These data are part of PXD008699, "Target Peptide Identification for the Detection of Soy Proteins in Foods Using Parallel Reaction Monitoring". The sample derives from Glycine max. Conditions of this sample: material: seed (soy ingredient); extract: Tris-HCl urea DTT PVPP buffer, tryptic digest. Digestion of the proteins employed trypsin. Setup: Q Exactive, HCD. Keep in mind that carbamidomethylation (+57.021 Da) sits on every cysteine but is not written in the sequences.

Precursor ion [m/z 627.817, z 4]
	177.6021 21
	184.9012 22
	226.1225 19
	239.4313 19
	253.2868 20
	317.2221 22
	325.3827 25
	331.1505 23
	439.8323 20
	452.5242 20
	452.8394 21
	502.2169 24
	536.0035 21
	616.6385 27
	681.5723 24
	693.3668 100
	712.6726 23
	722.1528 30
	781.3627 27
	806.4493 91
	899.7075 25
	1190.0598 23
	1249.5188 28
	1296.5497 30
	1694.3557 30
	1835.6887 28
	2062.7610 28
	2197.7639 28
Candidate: NAM[Oxidation]FVPHYNLNANSIIYALNGR
Match confidence: 0.60
What each peak is:
	177.6021 21 [?]
	184.9012 22 [?]
	226.1225 19 [?]
	239.4313 19 [?]
	253.2868 20 [?]
	317.2221 22 [?]
	325.3827 25 [?]
	331.1505 23 [?]
	439.8323 20 [?]
	452.5242 20 [?]
	452.8394 21 [?]
	502.2169 24 [?]
	536.0035 21 [?]
	616.6385 27 [?]
	681.5723 24 [?]
	693.3668 100 [y6]
	712.6726 23 [?]
	722.1528 30 [?]
	781.3627 27 [?]
	806.4493 91 [y7]
	899.7075 25 [?]
	1190.0598 23 [?]
	1249.5188 28 [?]
	1296.5497 30 [?]
	1694.3557 30 [?]
	1835.6887 28 [?]
	2062.7610 28 [?]
	2197.7639 28 [?]